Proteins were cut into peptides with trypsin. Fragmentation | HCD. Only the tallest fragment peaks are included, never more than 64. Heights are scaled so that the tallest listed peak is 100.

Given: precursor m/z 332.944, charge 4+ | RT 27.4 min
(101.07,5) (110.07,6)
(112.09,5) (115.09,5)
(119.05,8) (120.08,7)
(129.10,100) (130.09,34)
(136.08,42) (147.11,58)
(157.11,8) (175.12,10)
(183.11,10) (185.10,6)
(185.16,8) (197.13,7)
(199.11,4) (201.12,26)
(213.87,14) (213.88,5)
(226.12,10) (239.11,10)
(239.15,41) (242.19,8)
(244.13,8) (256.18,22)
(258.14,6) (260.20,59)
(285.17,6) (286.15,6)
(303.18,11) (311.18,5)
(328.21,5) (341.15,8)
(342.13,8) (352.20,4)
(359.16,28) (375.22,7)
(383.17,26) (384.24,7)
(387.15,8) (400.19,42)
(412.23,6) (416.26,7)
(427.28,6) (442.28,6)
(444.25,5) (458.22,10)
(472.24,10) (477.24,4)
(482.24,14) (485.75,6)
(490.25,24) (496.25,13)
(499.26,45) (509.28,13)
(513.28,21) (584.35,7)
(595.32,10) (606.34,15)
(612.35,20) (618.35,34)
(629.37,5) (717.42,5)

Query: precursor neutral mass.
Evaluating 4 × (m/z − 1.00728) gives 1327.747 Da.

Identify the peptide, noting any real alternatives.
VRQDLVKDDIK
Conf.: near certain, 99%

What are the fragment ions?
101.07 (immonium Q), 112.09 (immonium R-NH3), 120.08 (b2-NH3(2+)), 129.10 (y1-H2O), 130.09 (y1-NH3), 147.11 (y1), 239.15 (b2-NH3), 242.19 (y2-H2O), 244.13 (int(KD)), 256.18 (b2), 260.20 (y2), 285.17 (int(RQ)), 359.16 (int(KDD)), 375.22 (y3), 384.24 (b3), 400.19 (int(RQD)), 458.22 (int(VKDD)), 472.24 (y4-H2O), 482.24 (b4-NH3), 490.25 (y4), 499.26 (b4), 513.28 (int(RQDL)), 584.35 (a5), 595.32 (b5-NH3), 606.34 (y10-H2O(2+)), 612.35 (b5), 618.35 (y5), 717.42 (y6)